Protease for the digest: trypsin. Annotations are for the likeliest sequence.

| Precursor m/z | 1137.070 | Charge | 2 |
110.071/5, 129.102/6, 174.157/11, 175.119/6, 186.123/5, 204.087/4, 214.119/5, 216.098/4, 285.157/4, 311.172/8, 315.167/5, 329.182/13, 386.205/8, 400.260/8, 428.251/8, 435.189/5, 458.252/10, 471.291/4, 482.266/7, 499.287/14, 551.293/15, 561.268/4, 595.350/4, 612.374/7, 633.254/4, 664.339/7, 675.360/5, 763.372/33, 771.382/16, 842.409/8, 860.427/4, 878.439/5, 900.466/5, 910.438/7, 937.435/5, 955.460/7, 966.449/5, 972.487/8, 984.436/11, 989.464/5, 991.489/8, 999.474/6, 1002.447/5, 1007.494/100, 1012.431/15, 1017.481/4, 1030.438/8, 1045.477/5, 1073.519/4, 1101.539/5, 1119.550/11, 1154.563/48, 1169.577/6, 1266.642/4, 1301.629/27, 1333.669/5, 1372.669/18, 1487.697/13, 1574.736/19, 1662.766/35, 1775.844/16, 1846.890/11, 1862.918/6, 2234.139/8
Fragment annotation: 175.119 [y1 +R], 551.293 [y4 +NVY], 763.372 [y6 +PD], 910.438 [y7 +F], 1007.494 [y8 +P], 1154.563 [y9 +F], 1301.629 [y10 +F], 1372.669 [y11 +A], 1487.697 [y12 +D], 1574.736 [y13 +S], 329.182 [b3 +LTN], 428.251 [b4 +V], 499.287 [b5 +A], 612.374 [b6 +L], 1266.642 [b12], 311.172 [b3-H2O], 595.350 [b6-NH3], 471.291 [a5], 186.123 [internal NV-CO], 214.119 [internal NV], 216.098 [internal TN], 285.157 [internal NVA], 315.167 [internal TNV], 386.205 [internal TNVA]
Likeliest peptide: LTNVALSSDAFFPFPDNVYR 99%
Mods: none
Intensity explained: 55%
Bonds covered: 14 of 19
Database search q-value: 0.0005
Observed mass: 2272.125 Da